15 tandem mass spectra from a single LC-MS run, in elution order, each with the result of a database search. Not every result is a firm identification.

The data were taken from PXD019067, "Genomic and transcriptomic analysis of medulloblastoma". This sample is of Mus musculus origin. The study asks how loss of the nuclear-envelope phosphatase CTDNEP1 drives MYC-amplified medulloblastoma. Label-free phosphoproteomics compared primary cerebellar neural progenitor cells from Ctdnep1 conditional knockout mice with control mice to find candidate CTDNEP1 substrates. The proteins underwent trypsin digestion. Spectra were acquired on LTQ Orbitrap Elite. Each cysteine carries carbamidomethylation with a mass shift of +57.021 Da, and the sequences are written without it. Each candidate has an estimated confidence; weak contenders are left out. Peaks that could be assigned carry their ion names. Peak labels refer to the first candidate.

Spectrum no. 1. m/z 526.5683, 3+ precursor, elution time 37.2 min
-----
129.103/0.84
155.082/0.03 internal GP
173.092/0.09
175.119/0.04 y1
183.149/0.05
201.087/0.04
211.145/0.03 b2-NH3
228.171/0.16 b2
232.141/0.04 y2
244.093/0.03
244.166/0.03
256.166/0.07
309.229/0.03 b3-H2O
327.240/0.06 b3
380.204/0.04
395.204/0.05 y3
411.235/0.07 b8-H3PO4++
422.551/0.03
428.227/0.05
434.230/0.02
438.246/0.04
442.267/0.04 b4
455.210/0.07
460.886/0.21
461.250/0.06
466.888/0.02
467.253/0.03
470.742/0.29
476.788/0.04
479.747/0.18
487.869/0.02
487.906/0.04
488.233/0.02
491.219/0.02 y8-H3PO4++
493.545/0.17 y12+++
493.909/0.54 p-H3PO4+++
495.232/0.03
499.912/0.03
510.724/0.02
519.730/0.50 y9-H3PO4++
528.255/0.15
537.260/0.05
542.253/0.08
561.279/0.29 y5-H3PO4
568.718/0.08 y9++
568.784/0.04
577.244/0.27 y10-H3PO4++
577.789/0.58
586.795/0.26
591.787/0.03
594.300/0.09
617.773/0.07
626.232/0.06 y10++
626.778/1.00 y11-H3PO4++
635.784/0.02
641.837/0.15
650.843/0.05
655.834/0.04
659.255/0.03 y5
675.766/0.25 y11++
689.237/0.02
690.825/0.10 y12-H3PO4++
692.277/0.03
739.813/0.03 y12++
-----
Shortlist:
1) VKVDGPRS(ph)PS(ph)YGR, near certain, 99%
Neutral mass: 1576.683 Da

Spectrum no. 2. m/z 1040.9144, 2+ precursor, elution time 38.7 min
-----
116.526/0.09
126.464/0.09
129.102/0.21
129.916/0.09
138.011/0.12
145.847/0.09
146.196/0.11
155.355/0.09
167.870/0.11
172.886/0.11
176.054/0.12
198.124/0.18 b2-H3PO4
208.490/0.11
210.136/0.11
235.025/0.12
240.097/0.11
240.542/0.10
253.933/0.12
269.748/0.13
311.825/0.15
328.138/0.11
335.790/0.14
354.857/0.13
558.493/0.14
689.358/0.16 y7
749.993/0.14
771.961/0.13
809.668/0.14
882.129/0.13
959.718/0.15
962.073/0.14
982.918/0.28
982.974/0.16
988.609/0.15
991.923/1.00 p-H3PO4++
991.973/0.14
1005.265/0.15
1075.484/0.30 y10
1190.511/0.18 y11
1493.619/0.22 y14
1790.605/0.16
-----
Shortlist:
1) KS(ph)YESSEDCPEAASSPTR, likely, 75%
2) KSY(ph)ESSEDCPEAASSPTR, long shot, 10%
3) none of these, long shot, 15%
The peaks do not settle the modification site.
Neutral mass: 2079.814 Da

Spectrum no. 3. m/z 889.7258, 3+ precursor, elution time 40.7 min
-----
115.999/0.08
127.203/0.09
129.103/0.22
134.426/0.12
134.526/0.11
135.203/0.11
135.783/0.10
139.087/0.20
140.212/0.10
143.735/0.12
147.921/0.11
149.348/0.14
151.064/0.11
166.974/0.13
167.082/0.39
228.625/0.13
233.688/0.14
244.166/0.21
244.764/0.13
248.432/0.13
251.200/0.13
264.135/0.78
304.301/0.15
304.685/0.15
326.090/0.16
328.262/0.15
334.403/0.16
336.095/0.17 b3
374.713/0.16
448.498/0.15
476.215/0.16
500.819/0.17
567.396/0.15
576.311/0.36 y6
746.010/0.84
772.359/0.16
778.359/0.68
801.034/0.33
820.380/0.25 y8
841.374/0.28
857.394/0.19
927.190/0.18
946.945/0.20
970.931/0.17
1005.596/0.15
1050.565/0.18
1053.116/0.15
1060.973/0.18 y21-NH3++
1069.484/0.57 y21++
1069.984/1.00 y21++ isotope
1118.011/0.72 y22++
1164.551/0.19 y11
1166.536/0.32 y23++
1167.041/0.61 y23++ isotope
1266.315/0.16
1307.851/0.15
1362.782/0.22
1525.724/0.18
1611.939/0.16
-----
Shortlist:
1) APS(ph)PPPTASNSSNSQSEKEDGAVSSR, toss-up, 60%
2) none of these, toss-up, 40%
Neutral mass: 2666.156 Da

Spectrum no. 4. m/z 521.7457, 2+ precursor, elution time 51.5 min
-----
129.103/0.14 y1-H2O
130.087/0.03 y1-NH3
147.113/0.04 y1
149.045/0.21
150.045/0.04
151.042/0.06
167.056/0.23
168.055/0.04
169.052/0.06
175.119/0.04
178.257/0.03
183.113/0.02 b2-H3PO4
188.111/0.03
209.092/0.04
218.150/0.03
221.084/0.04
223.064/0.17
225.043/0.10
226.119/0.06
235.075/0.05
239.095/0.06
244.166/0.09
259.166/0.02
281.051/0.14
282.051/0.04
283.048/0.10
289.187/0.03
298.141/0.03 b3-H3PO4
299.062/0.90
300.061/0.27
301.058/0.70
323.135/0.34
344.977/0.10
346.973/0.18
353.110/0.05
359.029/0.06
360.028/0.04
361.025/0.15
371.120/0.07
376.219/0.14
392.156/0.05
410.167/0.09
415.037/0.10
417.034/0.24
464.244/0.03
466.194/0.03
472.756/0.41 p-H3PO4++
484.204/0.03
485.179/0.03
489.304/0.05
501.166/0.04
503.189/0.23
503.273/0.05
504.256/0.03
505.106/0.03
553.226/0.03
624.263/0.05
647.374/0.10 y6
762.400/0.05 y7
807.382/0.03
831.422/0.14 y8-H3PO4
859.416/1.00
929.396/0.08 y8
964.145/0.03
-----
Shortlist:
1) LS(ph)DVVSSQK, very likely, 90%
Neutral mass: 1041.477 Da

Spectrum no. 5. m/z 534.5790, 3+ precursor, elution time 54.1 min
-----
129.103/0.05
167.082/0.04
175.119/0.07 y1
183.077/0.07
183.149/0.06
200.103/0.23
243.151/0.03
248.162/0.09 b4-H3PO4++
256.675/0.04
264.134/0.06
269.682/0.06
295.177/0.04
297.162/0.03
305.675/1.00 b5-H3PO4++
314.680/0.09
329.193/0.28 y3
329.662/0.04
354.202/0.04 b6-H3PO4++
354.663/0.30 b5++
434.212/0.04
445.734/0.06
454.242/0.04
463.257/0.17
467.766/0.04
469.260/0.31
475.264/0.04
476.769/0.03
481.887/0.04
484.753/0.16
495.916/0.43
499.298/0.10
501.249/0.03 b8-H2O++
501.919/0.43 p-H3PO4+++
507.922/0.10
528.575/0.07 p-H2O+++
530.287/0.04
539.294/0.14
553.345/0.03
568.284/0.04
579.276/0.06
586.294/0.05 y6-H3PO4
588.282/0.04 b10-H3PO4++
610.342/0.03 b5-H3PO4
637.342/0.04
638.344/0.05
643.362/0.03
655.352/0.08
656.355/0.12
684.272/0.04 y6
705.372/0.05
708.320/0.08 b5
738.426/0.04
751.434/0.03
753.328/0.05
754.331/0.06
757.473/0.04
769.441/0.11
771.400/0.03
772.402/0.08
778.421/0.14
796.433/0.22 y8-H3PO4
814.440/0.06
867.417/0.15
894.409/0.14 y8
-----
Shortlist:
1) RRIS(ph)DPLTSS(ph)PGR, toss-up, 50%
2) RRIS(ph)DPLT(ph)SSPGR, long shot, 35%
3) RRIS(ph)DPLTS(ph)SPGR, long shot, 10%
The peaks do not settle the modification site.
Neutral mass: 1600.715 Da

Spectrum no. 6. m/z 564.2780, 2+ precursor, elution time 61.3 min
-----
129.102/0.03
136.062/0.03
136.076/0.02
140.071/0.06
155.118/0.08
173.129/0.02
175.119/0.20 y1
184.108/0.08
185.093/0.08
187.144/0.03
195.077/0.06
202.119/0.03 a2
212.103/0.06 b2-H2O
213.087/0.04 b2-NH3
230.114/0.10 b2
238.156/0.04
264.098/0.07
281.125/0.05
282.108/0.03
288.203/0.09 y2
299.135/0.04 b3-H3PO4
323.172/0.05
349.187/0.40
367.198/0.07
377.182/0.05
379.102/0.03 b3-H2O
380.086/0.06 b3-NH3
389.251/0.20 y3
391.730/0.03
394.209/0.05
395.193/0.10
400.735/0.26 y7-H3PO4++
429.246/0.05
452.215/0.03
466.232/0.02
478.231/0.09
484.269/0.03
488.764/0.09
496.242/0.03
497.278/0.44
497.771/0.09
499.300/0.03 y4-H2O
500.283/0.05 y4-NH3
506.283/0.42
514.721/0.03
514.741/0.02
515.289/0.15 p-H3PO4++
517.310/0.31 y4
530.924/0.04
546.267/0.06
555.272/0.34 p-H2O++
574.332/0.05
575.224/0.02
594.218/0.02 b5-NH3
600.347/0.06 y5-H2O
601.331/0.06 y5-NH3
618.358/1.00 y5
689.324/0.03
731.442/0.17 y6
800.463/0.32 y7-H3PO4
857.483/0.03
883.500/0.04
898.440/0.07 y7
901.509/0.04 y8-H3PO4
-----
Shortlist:
1) QTS(ph)ITQTIR, near certain, 99%
Neutral mass: 1126.541 Da

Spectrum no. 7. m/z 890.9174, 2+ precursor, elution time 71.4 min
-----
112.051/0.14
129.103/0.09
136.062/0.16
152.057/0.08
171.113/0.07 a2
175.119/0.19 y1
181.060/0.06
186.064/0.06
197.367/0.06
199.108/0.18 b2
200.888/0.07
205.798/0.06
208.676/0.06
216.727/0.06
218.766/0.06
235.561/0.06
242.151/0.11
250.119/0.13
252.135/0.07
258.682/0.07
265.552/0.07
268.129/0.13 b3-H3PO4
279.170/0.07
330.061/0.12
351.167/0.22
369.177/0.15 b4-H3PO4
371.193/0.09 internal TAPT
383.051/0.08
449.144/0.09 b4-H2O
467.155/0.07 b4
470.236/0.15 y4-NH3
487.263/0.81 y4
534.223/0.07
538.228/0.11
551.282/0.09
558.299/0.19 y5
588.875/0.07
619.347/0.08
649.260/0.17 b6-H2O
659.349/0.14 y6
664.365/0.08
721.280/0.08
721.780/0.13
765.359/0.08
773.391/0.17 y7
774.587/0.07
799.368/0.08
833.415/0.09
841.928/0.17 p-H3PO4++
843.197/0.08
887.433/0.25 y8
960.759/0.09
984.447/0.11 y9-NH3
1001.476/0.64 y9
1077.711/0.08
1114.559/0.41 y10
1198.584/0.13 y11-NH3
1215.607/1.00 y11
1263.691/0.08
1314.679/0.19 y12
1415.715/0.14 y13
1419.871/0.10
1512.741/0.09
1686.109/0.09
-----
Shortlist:
1) TPS(ph)TVTLNNNTAPTNR, very likely, 90%
2) T(ph)PSTVTLNNNTAPTNR, long shot, 5%
The peaks do not settle the modification site.
Neutral mass: 1779.820 Da

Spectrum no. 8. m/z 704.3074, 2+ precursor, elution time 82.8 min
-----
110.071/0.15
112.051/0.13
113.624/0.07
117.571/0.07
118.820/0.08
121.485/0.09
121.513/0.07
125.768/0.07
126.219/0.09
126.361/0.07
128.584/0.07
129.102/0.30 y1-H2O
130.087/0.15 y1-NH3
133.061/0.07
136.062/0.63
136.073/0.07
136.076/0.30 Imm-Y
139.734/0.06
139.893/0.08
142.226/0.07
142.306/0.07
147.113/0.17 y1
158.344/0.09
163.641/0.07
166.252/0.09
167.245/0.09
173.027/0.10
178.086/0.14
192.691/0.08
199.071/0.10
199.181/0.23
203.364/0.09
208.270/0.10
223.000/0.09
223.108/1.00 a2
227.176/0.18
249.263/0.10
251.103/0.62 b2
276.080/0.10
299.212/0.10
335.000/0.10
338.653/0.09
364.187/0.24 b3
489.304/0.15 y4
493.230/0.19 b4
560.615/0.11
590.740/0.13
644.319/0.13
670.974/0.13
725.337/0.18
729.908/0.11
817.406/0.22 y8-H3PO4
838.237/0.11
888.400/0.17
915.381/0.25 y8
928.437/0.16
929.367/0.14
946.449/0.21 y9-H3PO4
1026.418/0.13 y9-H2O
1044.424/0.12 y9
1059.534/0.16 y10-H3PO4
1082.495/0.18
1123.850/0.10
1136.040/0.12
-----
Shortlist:
1) SYLEGSS(ph)DTQLK, toss-up, 45%
2) SYLEGS(ph)SDTQLK, toss-up, 45%
The peaks do not settle the modification site.
Neutral mass: 1406.600 Da

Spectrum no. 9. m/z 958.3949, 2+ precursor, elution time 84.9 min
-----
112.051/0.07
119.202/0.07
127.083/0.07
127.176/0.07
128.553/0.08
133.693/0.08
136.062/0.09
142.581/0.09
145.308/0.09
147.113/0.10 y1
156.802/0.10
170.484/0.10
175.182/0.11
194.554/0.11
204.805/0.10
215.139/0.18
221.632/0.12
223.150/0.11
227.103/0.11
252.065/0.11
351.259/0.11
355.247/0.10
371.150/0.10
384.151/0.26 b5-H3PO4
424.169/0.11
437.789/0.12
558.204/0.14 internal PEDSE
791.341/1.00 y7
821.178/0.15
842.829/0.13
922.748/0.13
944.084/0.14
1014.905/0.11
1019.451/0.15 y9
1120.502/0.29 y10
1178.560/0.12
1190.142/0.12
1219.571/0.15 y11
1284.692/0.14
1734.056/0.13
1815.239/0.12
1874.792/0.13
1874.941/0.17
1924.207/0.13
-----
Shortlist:
1) GDAS(ph)ASQVTDIPEDSESK, likely, 70%
2) GDASAS(ph)QVTDIPEDSESK, long shot, 20%
The peaks do not settle the modification site.
Neutral mass: 1914.775 Da

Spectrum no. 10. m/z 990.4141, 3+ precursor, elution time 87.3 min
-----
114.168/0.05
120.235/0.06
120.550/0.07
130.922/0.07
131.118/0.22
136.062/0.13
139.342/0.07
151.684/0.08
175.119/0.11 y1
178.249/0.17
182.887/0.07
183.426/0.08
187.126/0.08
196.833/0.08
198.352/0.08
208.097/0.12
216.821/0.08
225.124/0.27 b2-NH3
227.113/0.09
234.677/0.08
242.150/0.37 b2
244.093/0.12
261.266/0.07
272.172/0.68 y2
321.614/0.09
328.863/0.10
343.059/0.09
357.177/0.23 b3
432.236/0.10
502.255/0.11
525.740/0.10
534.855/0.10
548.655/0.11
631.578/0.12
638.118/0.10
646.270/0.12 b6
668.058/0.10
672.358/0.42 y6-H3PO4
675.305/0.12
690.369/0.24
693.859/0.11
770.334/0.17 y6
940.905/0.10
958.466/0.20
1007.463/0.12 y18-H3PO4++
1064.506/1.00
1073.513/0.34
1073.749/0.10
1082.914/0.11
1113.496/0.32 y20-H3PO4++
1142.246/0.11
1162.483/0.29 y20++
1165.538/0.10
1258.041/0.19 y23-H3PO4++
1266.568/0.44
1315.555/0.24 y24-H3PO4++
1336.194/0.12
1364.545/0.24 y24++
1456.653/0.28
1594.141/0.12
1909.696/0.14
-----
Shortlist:
1) LQDSSDPDTGSEEEVSSRLS(ph)PPHS(ph)PR, likely, 65%
2) LQDSSDPDTGSEEEVSS(ph)RLSPPHS(ph)PR, long shot, 10%
3) LQDSSDPDTGSEEEVS(ph)SRLSPPHS(ph)PR, long shot, 5%
4) LQDSSDPDTGS(ph)EEEVSSRLSPPHS(ph)PR, long shot, 5%
5) none of these, long shot, 15%
The peaks do not settle the modification site.
Neutral mass: 2968.220 Da

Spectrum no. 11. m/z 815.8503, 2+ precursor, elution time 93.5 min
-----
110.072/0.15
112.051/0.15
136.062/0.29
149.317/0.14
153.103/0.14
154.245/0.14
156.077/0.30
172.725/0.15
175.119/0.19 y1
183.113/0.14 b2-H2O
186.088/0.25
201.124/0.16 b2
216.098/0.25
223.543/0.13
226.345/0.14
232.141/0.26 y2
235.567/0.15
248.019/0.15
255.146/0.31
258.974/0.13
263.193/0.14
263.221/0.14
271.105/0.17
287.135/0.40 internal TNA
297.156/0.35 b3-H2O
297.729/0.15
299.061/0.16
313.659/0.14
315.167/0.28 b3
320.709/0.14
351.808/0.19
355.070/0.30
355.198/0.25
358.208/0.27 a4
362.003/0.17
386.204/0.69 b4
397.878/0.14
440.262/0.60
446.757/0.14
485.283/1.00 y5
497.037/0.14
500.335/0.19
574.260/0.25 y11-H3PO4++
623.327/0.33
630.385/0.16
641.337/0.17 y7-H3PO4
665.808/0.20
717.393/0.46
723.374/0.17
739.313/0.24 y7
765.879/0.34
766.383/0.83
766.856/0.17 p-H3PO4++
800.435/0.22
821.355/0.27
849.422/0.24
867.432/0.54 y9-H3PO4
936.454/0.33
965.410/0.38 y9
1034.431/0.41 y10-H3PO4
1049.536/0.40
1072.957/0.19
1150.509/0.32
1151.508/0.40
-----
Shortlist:
1) VTNAIS(ph)PESS(ph)PGVGR, likely, 80%
2) VTNAIS(ph)PES(ph)SPGVGR, long shot, 20%
The peaks do not settle the modification site.
Neutral mass: 1629.686 Da

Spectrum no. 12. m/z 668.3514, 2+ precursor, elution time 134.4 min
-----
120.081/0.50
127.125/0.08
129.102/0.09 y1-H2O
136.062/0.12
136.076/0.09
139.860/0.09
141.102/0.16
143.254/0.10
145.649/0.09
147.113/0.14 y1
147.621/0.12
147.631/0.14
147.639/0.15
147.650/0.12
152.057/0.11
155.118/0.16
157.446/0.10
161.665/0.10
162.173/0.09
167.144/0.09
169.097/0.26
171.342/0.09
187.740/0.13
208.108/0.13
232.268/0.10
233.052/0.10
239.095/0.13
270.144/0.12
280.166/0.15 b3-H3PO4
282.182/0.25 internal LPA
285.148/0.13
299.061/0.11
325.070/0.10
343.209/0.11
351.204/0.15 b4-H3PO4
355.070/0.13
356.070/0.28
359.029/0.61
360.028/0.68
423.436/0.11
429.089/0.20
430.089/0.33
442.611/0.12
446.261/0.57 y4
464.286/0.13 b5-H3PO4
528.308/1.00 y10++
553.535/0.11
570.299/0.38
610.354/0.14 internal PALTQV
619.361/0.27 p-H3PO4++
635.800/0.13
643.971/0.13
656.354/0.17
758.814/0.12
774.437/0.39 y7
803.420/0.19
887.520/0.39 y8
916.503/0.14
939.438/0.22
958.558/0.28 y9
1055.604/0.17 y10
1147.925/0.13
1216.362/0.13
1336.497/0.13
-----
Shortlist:
1) S(ph)LPALTQVPTTK, near certain, 99%
Neutral mass: 1334.688 Da

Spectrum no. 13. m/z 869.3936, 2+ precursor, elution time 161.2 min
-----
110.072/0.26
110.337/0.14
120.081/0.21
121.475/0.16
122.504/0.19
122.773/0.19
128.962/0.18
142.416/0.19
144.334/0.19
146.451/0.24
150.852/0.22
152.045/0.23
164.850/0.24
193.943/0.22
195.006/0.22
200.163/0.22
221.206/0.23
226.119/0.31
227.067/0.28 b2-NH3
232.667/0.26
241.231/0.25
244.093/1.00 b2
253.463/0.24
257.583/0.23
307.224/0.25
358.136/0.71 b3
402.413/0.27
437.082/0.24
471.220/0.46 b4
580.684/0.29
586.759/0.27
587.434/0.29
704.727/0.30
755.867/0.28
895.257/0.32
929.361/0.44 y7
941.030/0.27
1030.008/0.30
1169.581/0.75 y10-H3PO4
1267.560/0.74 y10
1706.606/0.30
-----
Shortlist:
1) DQNLPQILEES(ph)RSE, toss-up, 60%
2) DQNLPQILEESRS(ph)E, long shot, 30%
The peaks do not settle the modification site.
Neutral mass: 1736.773 Da

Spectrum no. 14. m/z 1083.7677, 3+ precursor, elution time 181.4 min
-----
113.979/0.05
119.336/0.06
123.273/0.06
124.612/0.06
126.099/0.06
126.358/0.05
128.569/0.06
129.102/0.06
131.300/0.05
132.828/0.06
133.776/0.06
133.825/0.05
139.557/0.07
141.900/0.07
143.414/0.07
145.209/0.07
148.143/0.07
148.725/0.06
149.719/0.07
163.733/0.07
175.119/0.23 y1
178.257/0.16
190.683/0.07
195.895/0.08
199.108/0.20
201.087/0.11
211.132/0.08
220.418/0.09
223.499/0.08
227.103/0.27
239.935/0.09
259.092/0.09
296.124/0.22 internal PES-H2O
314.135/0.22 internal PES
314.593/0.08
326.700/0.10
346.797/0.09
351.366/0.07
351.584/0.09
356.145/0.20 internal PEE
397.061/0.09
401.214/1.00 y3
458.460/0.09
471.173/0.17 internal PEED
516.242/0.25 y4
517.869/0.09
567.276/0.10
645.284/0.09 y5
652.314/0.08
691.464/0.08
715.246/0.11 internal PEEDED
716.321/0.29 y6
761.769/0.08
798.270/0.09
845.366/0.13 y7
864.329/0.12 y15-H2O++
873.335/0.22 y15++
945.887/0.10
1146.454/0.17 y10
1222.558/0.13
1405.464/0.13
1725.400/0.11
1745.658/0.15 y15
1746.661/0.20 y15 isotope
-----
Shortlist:
1) (ac)-AAPESLS(ph)PGATAEEAPEEDEDDAEAEDPER, likely, 70%
2) (ac)-AAPES(ph)LSPGATAEEAPEEDEDDAEAEDPER, long shot, 15%
3) none of these, long shot, 15%
The peaks do not settle the modification site.
Neutral mass: 3248.281 Da

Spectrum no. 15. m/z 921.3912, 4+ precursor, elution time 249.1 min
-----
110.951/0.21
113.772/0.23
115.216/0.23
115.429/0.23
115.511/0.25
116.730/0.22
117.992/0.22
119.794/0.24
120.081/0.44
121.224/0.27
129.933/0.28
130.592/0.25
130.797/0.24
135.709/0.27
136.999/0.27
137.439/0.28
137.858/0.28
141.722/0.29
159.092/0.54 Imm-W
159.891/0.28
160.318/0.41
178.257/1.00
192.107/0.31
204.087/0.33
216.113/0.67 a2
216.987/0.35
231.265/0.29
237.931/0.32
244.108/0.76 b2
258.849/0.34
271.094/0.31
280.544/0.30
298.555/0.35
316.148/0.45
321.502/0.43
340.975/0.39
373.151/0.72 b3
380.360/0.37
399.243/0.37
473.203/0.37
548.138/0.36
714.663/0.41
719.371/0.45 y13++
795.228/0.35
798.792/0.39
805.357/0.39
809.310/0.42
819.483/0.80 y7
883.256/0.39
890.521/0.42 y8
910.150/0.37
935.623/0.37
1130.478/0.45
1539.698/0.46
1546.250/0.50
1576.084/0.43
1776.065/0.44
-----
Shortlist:
1) GWEESGEGWGEEEAS(ph)LETSDHEGSHAPQPRPPK, long shot, 30%
2) GWEES(ph)GEGWGEEEASLETSDHEGSHAPQPRPPK, long shot, 10%
3) GWEESGEGWGEEEASLET(ph)SDHEGSHAPQPRPPK, long shot, 10%
4) GWEESGEGWGEEEASLETS(ph)DHEGSHAPQPRPPK, long shot, 10%
5) none of these, toss-up, 40%
The peaks do not settle the modification site.
Neutral mass: 3681.536 Da